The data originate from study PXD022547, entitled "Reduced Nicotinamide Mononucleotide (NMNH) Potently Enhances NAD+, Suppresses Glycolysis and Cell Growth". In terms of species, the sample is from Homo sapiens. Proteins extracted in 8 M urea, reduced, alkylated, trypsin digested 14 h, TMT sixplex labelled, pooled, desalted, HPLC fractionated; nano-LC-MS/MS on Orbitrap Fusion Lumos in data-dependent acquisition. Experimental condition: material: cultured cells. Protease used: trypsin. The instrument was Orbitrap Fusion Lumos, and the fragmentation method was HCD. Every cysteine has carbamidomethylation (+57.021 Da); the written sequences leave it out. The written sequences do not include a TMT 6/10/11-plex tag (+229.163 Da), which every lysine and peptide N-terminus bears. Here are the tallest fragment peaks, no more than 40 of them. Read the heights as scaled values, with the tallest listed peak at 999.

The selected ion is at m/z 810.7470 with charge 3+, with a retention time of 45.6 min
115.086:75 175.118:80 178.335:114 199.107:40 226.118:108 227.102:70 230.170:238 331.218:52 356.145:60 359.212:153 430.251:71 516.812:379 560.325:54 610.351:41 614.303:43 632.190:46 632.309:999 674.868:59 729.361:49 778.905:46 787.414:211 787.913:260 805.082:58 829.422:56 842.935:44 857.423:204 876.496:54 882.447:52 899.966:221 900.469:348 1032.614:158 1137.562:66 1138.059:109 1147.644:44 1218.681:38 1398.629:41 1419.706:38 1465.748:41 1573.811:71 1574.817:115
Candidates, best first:
* EASDPQPEEADGGLKSWR 0.99
Chemical formula: C99[13C]8H166N26[15N]2O36 | Precursor mass error: -1.5 ppm | Matched intensity: 85% | Backbone bonds with an ion: 9 of 17 | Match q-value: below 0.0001 | Species: Homo sapiens | Stretches of unproven order: S3-D4, P7-E9, G12-W17
Assignments: {"y1": 175.12, "PE-CO internal": 199.11, "PQ internal": 226.12, "PE internal": 227.10, "whole tag": 230.17, "a1": 331.22, "PEE internal": 356.15, "b1": 359.21, "b2": 430.25, "y7++": 516.81, "b4-H2O": 614.30, "b4": 632.31, "b5": 729.36, "y12-NH3++": 778.91, "y12++": 787.41, "y12++ M+1": 787.91, "precursor-NH3+++": 805.08, "a6": 829.42, "y13-NH3++": 842.94, "b6": 857.42, "y14++": 899.97, "y14++ M+1": 900.47, "y7": 1032.61, "y8": 1147.64, "y9": 1218.68, "b11": 1398.63, "y12": 1573.81, "y12 M+1": 1574.82}